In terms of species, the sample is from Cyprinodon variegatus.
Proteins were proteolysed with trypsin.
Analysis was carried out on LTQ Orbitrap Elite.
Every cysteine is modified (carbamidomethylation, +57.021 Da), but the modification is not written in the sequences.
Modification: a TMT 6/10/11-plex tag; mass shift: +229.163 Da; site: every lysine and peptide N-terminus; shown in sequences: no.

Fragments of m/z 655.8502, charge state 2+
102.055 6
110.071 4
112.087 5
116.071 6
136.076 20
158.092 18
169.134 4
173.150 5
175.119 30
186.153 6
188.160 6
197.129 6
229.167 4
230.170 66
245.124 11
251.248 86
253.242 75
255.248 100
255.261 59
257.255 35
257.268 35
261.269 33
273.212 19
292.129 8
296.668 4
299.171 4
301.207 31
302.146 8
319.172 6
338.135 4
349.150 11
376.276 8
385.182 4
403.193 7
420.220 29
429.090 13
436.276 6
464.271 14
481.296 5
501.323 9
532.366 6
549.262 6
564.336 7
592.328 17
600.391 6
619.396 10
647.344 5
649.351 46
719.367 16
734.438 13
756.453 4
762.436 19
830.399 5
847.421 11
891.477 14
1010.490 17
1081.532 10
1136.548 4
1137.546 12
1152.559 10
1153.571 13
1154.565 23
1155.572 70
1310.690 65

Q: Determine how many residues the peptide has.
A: Its length is 10 residues.

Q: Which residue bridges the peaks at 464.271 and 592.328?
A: Between the peaks lies a gap of 128.057, matching glutamine (Q), for which the residue mass is 128.059.

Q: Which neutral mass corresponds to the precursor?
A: 1309.686 Da, found by subtracting 1.00728 from the m/z and multiplying the difference by 2.

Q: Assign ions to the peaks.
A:
175.119 y_1+
319.172 y_3+
420.220 y_4+
549.262 y_5+
719.367 y_7+
847.421 y_8+
1010.490 y_9+
301.207 b_1+
464.271 b_2+
592.328 b_3+
649.351 b_4+
762.436 b_5+
891.477 b_6+
158.092 y_1-NH3+
245.124 y_2-NH3+
302.146 y_3-NH3+
403.193 y_4-NH3+
830.399 y_8-NH3+
273.212 a_1+
436.276 a_2+
564.336 a_3+
734.438 a_5+
1310.690 prec+
299.171 int. QGL
349.150 int. YQG
102.055 E immonium
112.087 R-NH3 immonium
136.076 Y immonium
230.170 tag ion

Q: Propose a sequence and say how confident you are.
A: AYQGLETGSR
Confidence: 0.99

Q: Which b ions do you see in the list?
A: b1, b2, b3, b4, b5 and b6.

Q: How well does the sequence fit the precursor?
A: Calculated m/z 655.8487 implies an error of +2.2 ppm.